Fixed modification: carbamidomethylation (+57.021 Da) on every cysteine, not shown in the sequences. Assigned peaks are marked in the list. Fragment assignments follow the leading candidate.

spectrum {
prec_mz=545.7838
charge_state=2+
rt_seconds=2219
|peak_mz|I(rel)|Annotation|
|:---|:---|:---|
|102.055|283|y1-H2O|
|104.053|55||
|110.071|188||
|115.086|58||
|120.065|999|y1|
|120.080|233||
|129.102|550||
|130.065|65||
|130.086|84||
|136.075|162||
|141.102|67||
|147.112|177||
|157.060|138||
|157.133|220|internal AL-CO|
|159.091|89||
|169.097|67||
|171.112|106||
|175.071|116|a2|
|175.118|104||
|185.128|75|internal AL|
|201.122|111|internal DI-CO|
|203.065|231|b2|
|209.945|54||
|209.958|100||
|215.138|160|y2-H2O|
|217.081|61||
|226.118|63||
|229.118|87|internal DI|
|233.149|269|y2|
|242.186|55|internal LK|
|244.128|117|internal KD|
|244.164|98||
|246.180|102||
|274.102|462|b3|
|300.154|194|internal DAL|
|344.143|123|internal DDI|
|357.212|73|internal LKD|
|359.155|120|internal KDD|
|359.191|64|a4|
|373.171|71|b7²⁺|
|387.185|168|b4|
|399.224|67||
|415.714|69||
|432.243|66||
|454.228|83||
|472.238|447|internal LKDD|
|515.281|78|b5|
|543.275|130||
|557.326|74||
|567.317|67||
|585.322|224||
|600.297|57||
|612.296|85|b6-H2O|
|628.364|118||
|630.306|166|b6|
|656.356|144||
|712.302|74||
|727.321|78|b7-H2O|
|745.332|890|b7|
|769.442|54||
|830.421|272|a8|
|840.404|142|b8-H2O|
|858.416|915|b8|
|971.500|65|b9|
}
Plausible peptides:
1. SDALKDDIIT	confident
Modified residues: none
Molecular formula: C46H79N11O19
Precursor mass error: -2.1 ppm
Explained intensity: 65%
Backbone bonds with an ion: 8 of 9
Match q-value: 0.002
Observed mass: 1089.553 Da
Peptide ends: one end was not made by the enzyme
Order not shown by the fragments: S1-D2

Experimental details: The sample analysed here came from Actinia fragacea. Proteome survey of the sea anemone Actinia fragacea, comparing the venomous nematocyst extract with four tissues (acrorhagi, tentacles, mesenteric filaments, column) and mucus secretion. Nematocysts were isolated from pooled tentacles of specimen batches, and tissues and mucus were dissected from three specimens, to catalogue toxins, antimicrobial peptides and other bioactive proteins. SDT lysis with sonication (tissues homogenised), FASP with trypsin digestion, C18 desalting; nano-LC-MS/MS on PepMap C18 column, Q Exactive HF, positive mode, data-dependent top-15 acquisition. Experimental condition: extract: SDT buffer protein extract, trypsin digest. Digestion of the proteins employed trypsin. Which instrument and fragmentation? Q Exactive HF and HCD.